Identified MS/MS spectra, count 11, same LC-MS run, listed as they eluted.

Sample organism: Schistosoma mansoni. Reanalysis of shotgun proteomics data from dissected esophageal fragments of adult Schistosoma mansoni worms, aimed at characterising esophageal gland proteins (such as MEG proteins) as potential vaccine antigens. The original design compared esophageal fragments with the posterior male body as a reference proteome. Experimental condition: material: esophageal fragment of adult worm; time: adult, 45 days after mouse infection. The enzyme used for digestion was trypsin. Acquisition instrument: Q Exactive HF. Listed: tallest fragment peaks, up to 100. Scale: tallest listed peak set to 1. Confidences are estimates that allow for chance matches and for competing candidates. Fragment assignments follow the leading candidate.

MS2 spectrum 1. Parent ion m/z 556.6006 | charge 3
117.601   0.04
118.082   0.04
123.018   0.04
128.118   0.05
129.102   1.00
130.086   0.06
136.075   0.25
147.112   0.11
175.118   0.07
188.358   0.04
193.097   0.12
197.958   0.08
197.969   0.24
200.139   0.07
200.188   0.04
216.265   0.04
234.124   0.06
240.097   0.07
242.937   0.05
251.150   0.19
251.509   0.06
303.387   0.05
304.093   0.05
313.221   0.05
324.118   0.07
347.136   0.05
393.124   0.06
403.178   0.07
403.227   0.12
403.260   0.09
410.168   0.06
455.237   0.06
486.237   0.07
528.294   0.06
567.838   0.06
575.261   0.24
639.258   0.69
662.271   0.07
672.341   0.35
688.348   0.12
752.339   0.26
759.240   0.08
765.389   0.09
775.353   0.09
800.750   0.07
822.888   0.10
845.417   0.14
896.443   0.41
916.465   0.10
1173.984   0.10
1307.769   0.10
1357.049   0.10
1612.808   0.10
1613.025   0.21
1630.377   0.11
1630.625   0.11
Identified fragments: 147.112: y1 +K | 639.258: y5 | 752.339: y6 +L | 200.139: b2 +KA | 313.221: b3 +I | 845.417: b7 | 129.102: y1-H2O | 130.086: y1-NH3 | 575.261: y5-CH4SO
Peptide: KAIQQM(ox)EALGM(ox)C(cam)QK (fairly confident)
Chemical formula: C67H118N20O23S3 | Intensity explained: 36%

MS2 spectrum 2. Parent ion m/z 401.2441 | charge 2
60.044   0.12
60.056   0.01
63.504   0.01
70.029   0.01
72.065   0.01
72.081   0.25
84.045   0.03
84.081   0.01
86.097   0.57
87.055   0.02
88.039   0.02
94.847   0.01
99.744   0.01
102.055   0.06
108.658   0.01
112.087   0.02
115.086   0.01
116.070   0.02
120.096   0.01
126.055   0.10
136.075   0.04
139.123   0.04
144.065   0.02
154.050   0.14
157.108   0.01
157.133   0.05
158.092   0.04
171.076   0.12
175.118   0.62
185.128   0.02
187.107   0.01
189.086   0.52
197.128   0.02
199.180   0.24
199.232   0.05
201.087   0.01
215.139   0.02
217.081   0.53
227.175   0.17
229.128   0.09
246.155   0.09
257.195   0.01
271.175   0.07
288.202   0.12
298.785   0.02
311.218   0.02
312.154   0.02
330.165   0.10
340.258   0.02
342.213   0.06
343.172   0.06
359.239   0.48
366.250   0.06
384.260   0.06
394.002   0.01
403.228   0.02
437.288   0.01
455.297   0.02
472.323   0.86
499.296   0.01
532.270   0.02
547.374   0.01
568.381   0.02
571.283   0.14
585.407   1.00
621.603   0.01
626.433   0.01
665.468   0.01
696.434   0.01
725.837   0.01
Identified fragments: 175.118: y1 +R | 246.155: y2 +A | 359.239: y3 +I | 472.323: y4 +L | 585.407: y5 +L | 217.081: b2 +SE | 330.165: b3 +L | 157.108: y1-H2O | 158.092: y1-NH3 | 229.128: y2-NH3 | 342.213: y3-NH3 | 455.297: y4-NH3 | 568.381: y5-NH3 | 696.434: y6-H2O | 312.154: b3-H2O | 60.044: a1 | 189.086: a2 | 157.133: int IA-CO | 185.128: int IA | 199.180: int LL-CO | 227.175: int LL | 340.258: int LLI | 84.045: imm(E-H2O) | 86.097: imm(L/I) | 102.055: imm(E) | 112.087: imm(R-NH3)
Peptide: SELLIAR (fairly confident)
Chemical formula: C35H64N10O11 | Intensity explained: 77% | Species: Schistosoma mansoni
Probably co-isolated: RGEIDVEDLR/3 at m/z 401.21, with 288.202: y2 | 343.172: b3 | 403.228: y3 | 532.270: y4 | 571.283: b5

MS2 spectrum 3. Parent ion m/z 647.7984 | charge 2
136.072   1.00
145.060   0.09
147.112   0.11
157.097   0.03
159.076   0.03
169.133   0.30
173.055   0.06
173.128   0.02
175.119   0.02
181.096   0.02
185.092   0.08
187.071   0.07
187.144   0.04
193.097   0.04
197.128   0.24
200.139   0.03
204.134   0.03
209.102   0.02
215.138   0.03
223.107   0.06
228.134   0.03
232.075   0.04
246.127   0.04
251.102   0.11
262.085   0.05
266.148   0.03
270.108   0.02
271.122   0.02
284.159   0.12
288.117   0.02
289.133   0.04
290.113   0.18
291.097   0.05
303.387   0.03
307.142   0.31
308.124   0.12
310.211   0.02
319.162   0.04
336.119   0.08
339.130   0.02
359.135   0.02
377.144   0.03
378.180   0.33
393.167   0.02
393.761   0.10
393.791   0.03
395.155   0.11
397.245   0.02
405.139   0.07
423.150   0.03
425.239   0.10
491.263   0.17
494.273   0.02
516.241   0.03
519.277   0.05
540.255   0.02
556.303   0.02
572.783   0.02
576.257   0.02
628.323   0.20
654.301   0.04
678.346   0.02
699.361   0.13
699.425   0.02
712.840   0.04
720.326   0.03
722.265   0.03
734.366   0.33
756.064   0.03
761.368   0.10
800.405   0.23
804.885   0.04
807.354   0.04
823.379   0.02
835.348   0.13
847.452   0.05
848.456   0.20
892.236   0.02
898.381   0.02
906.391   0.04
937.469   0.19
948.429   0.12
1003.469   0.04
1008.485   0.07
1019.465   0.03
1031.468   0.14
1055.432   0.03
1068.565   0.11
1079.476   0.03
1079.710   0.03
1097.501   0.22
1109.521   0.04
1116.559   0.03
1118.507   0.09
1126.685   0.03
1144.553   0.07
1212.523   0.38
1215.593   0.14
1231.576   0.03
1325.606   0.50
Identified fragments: 147.112: y1 +K | 204.134: y2 +G | 319.162: y3 +D | 519.277: y5 +SL | 734.366: y8 +GSA | 847.452: y9 +L | 187.071: b2 +DA | 288.117: b3 +T | 270.108: b3-H2O | 159.076: a2
Peptide: DATC(cam)LGSASLDGK (fairly confident)
Chemical formula: C51H87N15O22S | Intensity explained: 8% | Species: Schistosoma mansoni
Probably co-isolated: NGYSPVLDC(cam)HTAHIAC(cam)K/3 at m/z 648.30, with 307.142: y2 | 378.180: y3 | 491.263: y4 | 628.323: y5 | 699.361: y6 | 800.405: y7 | 937.469: y8 | 1097.501: y9 | 1212.523: y10 | 1325.606: y11

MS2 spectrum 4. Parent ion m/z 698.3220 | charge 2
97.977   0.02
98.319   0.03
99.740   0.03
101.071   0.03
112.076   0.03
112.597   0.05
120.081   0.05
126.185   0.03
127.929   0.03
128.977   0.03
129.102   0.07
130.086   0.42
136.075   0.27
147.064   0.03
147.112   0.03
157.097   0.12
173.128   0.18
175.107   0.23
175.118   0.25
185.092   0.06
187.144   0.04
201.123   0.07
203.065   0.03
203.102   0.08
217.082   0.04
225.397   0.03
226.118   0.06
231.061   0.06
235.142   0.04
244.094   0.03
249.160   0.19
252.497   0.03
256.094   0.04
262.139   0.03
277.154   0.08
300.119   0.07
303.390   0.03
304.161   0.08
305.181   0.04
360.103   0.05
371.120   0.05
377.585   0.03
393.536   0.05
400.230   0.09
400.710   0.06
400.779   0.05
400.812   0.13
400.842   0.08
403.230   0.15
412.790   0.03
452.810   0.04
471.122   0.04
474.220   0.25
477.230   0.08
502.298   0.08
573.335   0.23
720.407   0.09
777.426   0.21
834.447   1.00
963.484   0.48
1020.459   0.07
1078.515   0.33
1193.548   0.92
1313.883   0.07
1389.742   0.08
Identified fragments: 175.118: y1 +R | 304.161: y2 +E | 403.230: y3 +V | 502.298: y4 +V | 573.335: y5 +A | 720.407: y6 +F | 777.426: y7 +G | 834.447: y8 +G | 963.484: y9 +E | 1078.515: y10 +D | 1193.548: y11 +D | 203.102: b2 +TT | 185.092: b2-H2O | 300.119: b3-H2O | 175.107: a2 | 203.065: int DD-CO | 217.082: int TD | 231.061: int DD | 244.094: int EGG | 360.103: int DDE | 120.081: imm(F)
Peptide: TTDDEGGFAVVER (confident)
Chemical formula: C58H90N16O24 | Intensity explained: 58%

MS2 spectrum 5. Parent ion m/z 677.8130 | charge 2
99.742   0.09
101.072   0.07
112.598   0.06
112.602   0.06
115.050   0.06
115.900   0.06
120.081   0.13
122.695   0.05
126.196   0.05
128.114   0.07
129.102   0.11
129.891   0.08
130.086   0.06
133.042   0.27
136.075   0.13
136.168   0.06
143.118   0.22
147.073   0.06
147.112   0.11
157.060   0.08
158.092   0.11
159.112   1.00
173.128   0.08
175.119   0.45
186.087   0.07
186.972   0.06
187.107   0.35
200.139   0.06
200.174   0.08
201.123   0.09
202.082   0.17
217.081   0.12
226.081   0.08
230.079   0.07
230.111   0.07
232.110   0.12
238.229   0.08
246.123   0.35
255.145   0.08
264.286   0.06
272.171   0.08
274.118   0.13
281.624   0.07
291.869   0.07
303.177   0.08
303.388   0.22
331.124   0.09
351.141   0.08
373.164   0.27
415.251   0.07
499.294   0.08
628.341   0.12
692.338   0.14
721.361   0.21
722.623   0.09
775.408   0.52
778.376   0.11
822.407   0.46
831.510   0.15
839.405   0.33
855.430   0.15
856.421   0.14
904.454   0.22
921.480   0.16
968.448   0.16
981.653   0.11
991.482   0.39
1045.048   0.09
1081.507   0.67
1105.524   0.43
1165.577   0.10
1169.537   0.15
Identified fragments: 175.119: y1 +R | 272.171: y2 +P | 721.361: y6 | 822.407: y7 +T | 921.480: y8 +V | 1081.507: y9 +C(cam) | 274.118: b2 +SW | 158.092: y1-NH3 | 255.145: y2-NH3 | 904.454: y8-NH3 | 246.123: a2 | 101.072: imm(Q) | 133.042: imm(C(cam)) | 136.075: imm(Y)
Peptide: SWC(cam)VTGQTYPR (confident)
Chemical formula: C59H87N17O18S | Intensity explained: 29% | Species: Schistosoma mansoni

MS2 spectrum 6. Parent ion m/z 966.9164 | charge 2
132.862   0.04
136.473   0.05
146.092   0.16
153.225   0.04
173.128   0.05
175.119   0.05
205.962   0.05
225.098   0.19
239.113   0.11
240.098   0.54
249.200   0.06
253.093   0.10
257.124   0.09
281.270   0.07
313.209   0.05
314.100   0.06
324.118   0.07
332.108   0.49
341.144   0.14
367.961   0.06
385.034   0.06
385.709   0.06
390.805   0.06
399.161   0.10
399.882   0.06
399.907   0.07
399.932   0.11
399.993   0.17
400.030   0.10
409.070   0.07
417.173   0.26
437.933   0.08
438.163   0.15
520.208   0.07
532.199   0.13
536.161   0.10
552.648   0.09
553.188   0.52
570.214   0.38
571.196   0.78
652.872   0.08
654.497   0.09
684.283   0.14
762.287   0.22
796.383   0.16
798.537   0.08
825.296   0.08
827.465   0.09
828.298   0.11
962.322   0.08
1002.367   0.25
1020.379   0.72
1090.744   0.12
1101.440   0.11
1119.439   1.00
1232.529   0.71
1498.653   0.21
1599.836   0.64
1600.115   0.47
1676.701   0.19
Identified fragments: 417.173: y4 | 532.199: y5 +D | 762.287: y7 +TE | 1020.379: y9 +EE | 1119.439: y10 +V | 1232.529: y11 +L | 1676.701: y15 | 257.124: b2 +QQ | 399.161: y4-H2O | 1002.367: y9-H2O | 1101.440: y10-H2O | 239.113: b2-H2O | 240.098: b2-NH3 | 341.144: b3-NH3 | 570.214: b5-H2O | 571.196: b5-NH3 | 684.283: b6-NH3 | 796.383: b7-H2O | 1498.653: b13-H2O | 225.098: int HS | 253.093: int DH | 314.100: int TDD-H2O | 332.108: int TDD
Peptide: QQTDDILVEETEDHSSS (fairly confident)
Chemical formula: C77H121N21O37 | Intensity explained: 62% | Species: Schistosoma mansoni

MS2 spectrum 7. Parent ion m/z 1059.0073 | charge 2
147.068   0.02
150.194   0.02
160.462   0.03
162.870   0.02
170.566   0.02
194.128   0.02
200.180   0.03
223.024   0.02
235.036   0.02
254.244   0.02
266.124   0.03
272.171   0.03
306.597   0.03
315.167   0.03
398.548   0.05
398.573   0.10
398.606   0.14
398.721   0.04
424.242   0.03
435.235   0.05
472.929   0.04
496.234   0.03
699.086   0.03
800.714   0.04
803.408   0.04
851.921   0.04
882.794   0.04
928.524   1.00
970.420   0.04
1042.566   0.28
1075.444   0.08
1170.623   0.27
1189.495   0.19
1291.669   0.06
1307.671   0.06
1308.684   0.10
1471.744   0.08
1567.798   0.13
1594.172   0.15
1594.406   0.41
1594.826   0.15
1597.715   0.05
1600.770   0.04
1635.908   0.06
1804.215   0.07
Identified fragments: 272.171: y2 +PR | 435.235: y3 +Y | 928.524: y8 | 1042.566: y9 +N | 1170.623: y10 +Q | 1307.671: y11 +H | 1567.798: y13 +PY | 1075.444: b9 | 1189.495: b10 +N | 266.124: int HQ
Peptide: FGEESPYHQNPPLSVYPR (fairly confident)
Chemical formula: C97H137N25O29 | Intensity explained: 50% | Species: Schistosoma mansoni

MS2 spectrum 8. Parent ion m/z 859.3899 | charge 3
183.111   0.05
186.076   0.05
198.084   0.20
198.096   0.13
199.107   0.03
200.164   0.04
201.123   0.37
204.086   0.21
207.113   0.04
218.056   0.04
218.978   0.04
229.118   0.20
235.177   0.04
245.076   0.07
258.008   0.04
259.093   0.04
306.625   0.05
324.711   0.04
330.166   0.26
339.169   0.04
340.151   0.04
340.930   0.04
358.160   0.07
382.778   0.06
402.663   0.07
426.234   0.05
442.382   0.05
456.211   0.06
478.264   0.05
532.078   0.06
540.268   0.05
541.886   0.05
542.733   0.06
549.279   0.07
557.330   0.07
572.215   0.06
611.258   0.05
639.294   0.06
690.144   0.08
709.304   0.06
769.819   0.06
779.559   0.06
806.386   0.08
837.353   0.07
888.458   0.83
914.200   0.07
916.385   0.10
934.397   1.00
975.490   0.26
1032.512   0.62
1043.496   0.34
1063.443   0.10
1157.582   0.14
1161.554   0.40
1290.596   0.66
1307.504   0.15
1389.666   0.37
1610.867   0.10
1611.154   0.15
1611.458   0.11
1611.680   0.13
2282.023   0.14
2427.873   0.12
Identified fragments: 837.353: y7 | 934.397: y8 +P | 1063.443: y9 +E | 1307.504: y11 +DE | 557.330: b5 | 1043.496: b9 | 916.385: y8-H2O | 199.107: b2-NH3 | 426.234: b4-H2O | 340.151: int LDE-H2O | 358.160: int LDE | 572.215: int PETDE
Peptide: KSLDIDQNELLDEEPETDESEK (fairly confident)
Chemical formula: C106H170N26O48 | Intensity explained: 23%
Probably co-isolated: TVEVEEGSPIELTC(cam)R/2 at m/z 859.92, with 201.123: b2 | 330.166: b3 | 549.279: y4 | 888.458: y7 | 975.490: y8 | 1032.512: y9 | 1161.554: y10 | 1290.596: y11 | 1389.666: y12

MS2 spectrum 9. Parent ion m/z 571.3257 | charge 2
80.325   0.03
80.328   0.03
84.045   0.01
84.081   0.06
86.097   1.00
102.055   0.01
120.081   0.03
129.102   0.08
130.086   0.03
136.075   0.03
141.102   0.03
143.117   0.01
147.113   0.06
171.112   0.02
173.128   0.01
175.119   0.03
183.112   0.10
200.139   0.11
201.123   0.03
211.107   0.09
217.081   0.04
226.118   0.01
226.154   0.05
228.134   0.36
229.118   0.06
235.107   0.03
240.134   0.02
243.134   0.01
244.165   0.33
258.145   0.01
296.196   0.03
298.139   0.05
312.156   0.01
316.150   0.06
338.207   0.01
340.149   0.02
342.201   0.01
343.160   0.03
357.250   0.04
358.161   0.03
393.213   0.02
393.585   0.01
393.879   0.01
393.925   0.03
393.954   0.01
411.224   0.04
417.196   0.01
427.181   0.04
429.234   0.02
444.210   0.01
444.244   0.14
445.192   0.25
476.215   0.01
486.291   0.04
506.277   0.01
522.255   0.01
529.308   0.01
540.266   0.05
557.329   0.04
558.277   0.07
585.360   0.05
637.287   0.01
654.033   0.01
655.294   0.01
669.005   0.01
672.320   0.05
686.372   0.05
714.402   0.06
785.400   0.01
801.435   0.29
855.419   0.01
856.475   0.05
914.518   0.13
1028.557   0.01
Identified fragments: 147.113: y1 +K | 244.165: y2 +P | 357.250: y3 +I | 486.291: y4 +E | 585.360: y5 +V | 714.402: y6 +E | 801.435: y7 +S | 914.518: y8 +I | 1028.557: y9 +N | 228.134: b2 +IN | 785.400: b7 | 129.102: y1-H2O | 130.086: y1-NH3 | 226.154: y2-H2O | 211.107: b2-NH3 | 411.224: b4-NH3 | 540.266: b5-NH3 | 200.139: a2 | 173.128: int IS-CO | 183.112: int IS-H2O | 201.123: int IS | 217.081: int SE | 229.118: int EV | 243.134: int EI | 298.139: int SEV-H2O | 316.150: int SEV | 340.149: int EVE-H2O | 342.201: int VEI | 358.161: int EVE | 429.234: int ISEV | 444.210: int NISE | 445.192: int SEVE | 84.045: imm(E-H2O) | 84.081: imm(K-NH3) | 86.097: imm(L/I) | 102.055: imm(E)
Peptide: INISEVEIPK (confident)
Chemical formula: C51H88N12O17 | Intensity explained: 78% | Species: Schistosoma mansoni

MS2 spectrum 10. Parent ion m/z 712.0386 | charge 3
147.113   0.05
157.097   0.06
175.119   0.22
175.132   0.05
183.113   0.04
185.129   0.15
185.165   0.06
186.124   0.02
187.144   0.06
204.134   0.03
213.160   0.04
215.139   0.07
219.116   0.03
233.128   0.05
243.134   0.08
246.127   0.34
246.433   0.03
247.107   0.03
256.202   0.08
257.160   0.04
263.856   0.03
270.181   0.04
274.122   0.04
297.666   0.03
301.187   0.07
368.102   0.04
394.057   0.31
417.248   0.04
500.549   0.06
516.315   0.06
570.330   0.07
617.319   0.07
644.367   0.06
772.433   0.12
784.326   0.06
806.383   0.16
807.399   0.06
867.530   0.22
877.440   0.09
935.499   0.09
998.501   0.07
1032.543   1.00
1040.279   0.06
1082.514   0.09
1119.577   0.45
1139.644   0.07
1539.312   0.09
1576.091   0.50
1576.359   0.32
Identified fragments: 175.119: y1 +R | 417.248: y3 +IE | 516.315: y4 +V | 644.367: y5 +Q | 772.433: y6 +Q | 935.499: y7 +Y | 1032.543: y8 +P | 1119.577: y9 +S | 157.097: b2 +GV | 270.181: b3 +I | 998.501: b10-NH3
Peptide: GVIVM(ox)GTQNVSPYQQVIER (confident)
Chemical formula: C92H152N26O30S | Intensity explained: 37% | Species: Schistosoma mansoni

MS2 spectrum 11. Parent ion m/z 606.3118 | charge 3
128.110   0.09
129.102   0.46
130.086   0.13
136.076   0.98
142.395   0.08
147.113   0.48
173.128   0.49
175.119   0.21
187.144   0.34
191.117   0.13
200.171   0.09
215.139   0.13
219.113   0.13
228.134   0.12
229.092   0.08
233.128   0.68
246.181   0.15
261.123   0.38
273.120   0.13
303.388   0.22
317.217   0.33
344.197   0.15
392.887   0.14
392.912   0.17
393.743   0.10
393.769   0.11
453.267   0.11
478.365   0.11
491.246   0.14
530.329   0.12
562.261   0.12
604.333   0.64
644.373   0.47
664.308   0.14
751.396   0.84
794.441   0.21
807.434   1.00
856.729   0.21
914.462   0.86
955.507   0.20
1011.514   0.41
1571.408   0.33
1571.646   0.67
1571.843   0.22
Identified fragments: 147.113: y1 +K | 246.181: y2 +V | 317.217: y3 +A | 530.329: y5 +NV | 644.373: y6 +N | 807.434: y7 +Y | 215.139: b2 +LT | 129.102: y1-H2O | 130.086: y1-NH3 | 344.197: b3-H2O | 187.144: a2 | 273.120: int SGQ | 136.076: imm(Y)
Peptide: LTFASSGQAFYNNVAVK (fairly confident)
Chemical formula: C83H125N21O25 | Intensity explained: 37% | Species: Schistosoma mansoni